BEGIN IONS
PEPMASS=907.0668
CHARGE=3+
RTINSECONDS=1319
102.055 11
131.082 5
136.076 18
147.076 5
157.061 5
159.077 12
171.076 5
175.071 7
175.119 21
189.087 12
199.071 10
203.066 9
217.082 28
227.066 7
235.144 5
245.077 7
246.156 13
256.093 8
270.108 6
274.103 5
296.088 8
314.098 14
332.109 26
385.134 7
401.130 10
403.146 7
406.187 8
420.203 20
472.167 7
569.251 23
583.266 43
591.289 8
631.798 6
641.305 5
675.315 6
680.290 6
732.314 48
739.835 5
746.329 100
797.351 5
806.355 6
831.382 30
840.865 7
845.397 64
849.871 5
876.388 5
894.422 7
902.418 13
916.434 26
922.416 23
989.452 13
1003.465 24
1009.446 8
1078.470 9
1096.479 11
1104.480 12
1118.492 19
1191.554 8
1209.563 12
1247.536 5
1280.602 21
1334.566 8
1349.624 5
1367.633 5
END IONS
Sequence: SSSTAYMELNSLTSEDSAVYYC(pam)AR 90%
Monoisotopic mass: 2718.1789 Da | Mass error: -0.1 ppm | Matched intensity: 60%
Identified fragments: 175.12 y1, 246.16 y2, 420.20 y3, 583.27 y4, 746.33 y5, 845.40 y6, 916.43 y7, 1003.47 y8, 1118.49 y9, 1247.54 y10, 1334.57 y11, 175.07 b2, 157.06 b2-18, 147.08 a2, 131.08 SA-28 internal, 159.08 SA internal, 171.08 ST-18 internal, 189.09 ST internal, 199.07 SE-18 internal, 203.07 DS internal, 217.08 SE internal, 227.07 ED-18 internal, 245.08 ED internal, 256.09 DSA-18 internal, 274.10 DSA internal, 314.10 SED-18 internal, 332.11 SED internal, 403.15 EDSA internal, 102.06 immonium E, 136.08 immonium Y

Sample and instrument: The protein sample was treated with trypsin for digestion. Instrument and fragmentation method: Q Exactive HF, HCD.